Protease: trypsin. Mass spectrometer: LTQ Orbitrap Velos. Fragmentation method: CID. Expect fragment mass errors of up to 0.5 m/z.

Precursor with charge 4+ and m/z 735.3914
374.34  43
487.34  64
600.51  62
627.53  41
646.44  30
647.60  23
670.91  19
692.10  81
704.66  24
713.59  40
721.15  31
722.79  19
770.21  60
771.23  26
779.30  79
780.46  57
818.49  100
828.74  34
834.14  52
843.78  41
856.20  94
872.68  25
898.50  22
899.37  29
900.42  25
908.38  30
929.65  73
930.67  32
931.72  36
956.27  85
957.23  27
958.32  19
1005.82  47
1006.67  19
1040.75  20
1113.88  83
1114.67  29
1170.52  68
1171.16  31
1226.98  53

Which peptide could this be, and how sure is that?
IENVLHEFSAIEGVQEDVTDIILNIK - 99%

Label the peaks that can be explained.
374.34 y3; 487.34 y4; 600.51 y5; 713.59 y6; 929.65 y8; 779.30 y14^2; 843.78 y15^2; 627.53 b11^2; 692.10 b12^2; 770.21 b14^2; 834.14 b15^2; 898.50 b16^2; 956.27 b17^2; 1005.82 b18^2; 1113.88 b20^2; 1170.52 b21^2; 1226.98 b22^2; 828.74 y7 or y22^3; 930.67 y8 M+1

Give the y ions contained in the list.
y3, y4, y5, y6, y8, y14 and y15.

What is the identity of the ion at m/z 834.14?
m/z 834.14 represents b15^2, namely the first 15 residues (IENVLHEFSAIEGVQ), charge 2+.

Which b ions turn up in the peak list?
b11, b12, b14, b15, b16, b17, b18, b20, b21 and b22.

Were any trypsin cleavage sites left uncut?
No site was missed.